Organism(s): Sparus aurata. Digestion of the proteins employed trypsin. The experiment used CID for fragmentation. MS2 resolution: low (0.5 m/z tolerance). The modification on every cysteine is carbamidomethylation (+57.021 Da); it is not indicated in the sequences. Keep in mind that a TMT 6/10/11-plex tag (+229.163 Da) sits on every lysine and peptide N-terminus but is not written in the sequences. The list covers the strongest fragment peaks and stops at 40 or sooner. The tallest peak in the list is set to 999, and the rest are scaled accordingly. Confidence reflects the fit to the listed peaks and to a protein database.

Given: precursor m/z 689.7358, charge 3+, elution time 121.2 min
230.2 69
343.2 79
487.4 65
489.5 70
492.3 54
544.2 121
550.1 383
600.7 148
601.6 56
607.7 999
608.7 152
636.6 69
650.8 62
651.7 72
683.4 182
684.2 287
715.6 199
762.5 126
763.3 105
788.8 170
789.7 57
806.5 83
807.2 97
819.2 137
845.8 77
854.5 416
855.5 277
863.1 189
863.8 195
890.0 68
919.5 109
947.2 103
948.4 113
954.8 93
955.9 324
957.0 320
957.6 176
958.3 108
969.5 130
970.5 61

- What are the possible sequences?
  ILGLKDDYFIAQGR
Match confidence: high
Lower-ranked matches: none

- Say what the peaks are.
  343.2 (b1), 492.3 (b5 2+), 544.2 (y5), 550.1 (b6 2+), 607.7 (b7 2+), 762.5 (b9 2+), 806.5 (y12 2+), 819.2 (b10 2+), 854.5 (y7 or b11 2+), 863.1 (y13 2+), 947.2 (b13 2+), 969.5 (y8), 970.5 (y8 iso1)

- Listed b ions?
  b1, b5, b6, b7, b9, b10 and b13.

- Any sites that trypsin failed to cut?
  Missed cleavage count: 1; located after K5.

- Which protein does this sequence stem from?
  Radial spoke head protein 9 homolog (RSPH9, A0A671WX49), residues 50 to 63.

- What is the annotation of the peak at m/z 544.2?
  That's y5 at m/z 544.2, in other words the last 5 residues (IAQGR), charge 1+.